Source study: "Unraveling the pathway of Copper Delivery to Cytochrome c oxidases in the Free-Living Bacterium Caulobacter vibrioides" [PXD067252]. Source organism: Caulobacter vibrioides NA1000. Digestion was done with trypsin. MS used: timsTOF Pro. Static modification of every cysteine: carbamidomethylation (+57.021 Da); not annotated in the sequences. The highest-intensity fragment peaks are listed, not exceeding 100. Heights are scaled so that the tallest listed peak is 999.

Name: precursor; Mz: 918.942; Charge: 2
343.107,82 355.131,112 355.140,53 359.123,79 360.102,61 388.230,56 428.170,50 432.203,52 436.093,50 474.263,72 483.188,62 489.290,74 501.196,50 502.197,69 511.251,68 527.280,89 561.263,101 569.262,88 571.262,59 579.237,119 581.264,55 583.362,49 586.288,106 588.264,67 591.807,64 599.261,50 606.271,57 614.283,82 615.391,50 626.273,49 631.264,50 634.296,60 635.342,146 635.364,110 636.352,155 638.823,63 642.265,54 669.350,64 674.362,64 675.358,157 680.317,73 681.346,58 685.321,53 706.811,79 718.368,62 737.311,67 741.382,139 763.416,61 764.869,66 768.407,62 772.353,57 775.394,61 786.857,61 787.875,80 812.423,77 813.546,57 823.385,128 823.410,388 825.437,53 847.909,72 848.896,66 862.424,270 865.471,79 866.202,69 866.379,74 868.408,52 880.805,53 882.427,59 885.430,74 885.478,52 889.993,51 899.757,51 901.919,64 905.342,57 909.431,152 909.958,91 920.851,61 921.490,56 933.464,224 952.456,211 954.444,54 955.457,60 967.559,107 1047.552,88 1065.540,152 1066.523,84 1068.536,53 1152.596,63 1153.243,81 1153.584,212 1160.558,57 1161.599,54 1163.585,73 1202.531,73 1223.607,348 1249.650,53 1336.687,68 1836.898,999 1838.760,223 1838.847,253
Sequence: AANDELASLEGMFLEAR
Probability: 0.99
Modified residues: none
Monoisotopic mass: 1835.8724 Da
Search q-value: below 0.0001
Protein match: Oligoendopeptidase F (CCNA_03422, A0A0H3CEW3)
Location: 36-52
Protein's organism: Caulobacter vibrioides
Neutral mass: 1835.869 Da
Stretches of unproven order: N3-E5, G11-M12, F13-R17
Ion assignments: 355.13 b4-NH3 | 483.19 b5-H2O | 501.20 b5 | 614.28 b6 | 635.34 y5 | 685.32 b7 | 772.35 b8 | 823.41 y7 | 847.91 y15(2+) | 868.41 b9-NH3 | 885.43 b9 | 952.46 y8 | 1065.54 y9 | 1202.53 b12 | 1223.61 y11 | 1336.69 y12